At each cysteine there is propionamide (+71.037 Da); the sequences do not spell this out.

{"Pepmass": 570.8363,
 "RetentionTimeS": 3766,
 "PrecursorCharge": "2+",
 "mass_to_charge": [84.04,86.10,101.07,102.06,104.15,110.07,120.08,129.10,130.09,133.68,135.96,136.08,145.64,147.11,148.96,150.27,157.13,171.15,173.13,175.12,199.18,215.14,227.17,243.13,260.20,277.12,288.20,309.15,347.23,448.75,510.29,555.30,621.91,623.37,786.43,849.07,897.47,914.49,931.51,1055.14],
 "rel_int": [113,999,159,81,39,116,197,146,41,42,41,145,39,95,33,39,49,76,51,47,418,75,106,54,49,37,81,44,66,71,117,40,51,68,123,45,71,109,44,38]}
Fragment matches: immonium Q-17 at 84.04; immonium L/I at 86.10; immonium Q at 101.07; y1-18 at 129.10; y1-17 at 130.09; immonium Y at 136.08; y1 at 147.11; a2 at 199.18; b2 at 227.17; y2 at 260.20; y3 at 347.23; y7-18^2+ at 448.75; y4 at 510.29; y5 at 623.37; y6 at 786.43; y7-17 at 897.47; y7 at 914.49
Peptide matches:
1. LLQYLYSLK | 99%
Modified residues: none
Elemental formula: C56H89N11O14
Precursor mass error: -0.9 ppm
Matched intensity: 68%
Bond coverage: 7 of 8
Protein match: Protein farnesyltransferase subunit beta (FNTB, P49355)
Residues: 177-185
Protein's organism: Bos taurus
Precursor neutral mass: 1139.658 Da
Order not shown by the fragments: none

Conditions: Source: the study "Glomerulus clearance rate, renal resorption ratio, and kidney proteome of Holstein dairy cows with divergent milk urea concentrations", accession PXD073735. Derived from Bos taurus. Conditions of this sample: strain: German Holstein; material: kidney cortex and medulla; medium: total mixed ration, 15% crude protein. Protease used: trypsin. The experiment used Q Exactive HF as its mass spectrometer.